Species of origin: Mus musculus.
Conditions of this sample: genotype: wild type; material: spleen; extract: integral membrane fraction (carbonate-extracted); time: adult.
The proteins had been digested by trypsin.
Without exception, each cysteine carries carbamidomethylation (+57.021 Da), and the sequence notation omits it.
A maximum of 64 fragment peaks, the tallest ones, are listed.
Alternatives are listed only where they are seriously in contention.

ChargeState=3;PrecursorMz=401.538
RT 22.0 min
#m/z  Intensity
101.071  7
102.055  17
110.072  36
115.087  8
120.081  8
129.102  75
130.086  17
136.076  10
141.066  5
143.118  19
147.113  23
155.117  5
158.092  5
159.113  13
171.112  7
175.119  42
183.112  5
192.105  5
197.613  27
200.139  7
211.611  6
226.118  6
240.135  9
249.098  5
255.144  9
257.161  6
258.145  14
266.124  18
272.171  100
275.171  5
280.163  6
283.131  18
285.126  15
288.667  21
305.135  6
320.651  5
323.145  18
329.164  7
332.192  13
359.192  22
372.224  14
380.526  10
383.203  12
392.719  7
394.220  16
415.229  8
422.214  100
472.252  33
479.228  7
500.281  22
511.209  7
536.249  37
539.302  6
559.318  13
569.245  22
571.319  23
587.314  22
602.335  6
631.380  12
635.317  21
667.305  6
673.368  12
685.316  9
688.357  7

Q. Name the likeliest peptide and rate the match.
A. AKEEGTSVEPR
ID confidence: 98%

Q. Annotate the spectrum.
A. {"y1": 175.119, "y2": 272.171, "y4": 500.281, "y5": 587.314, "y6": 688.357, "b2": 200.139, "y1-NH3": 158.092, "y2-NH3": 255.144, "y3-H2O": 383.203, "y3-H2O++": 192.105, "b2-NH3": 183.112, "b7-H2O": 685.316, "Imm-E": 102.055}

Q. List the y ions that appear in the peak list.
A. y1, y2, y4, y5 and y6.

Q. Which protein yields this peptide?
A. Probable C-mannosyltransferase DPY19L4 (Dpy19l4, A2AJQ3), residues 2 to 12.

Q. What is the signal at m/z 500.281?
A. What appears at m/z 500.281 is y4, namely the last 4 residues (VEPR), charge 1+.

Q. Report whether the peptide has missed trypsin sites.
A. 1 in total, after K2.